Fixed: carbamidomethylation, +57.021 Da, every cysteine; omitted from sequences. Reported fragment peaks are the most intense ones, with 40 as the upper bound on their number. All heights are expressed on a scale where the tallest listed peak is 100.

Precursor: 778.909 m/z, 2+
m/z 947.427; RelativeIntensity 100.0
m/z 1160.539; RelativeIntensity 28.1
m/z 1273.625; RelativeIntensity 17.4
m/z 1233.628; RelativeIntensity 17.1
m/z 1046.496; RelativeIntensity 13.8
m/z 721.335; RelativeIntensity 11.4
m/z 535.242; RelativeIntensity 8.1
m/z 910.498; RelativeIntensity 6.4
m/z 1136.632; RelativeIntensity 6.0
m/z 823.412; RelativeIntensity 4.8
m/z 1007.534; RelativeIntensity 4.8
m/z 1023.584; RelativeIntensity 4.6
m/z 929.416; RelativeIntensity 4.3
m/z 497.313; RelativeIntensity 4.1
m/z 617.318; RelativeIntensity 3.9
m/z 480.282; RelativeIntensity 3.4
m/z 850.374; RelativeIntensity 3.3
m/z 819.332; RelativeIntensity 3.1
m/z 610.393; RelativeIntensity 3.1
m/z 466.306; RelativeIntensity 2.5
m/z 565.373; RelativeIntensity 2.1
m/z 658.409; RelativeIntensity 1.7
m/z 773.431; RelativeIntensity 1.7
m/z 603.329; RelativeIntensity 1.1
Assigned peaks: {"b6": 610.393, "y6": 721.335, "y7": 850.374, "y8-H2O": 929.416, "y8": 947.427, "y9": 1046.496, "y10": 1160.539, "y11": 1273.625}
Candidate sequences:
- IGIINVPEWYD(-h2o)AGK [strong]
Monoisotopic mass: 1555.8035 Da | Intensity explained: 71% | Backbone bonds with an ion: 6 of 13 | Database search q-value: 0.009 | Order not shown by the fragments: I1-I3, W9-K14

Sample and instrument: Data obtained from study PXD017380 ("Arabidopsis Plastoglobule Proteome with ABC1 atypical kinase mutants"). The analysed material came from Arabidopsis thaliana. Sample conditions: strain: Col-0; time: 2.5 weeks growth; medium: soil, 16 hour photoperiod. Proteins were subjected to digestion with trypsin. Spectra were acquired on Q Exactive.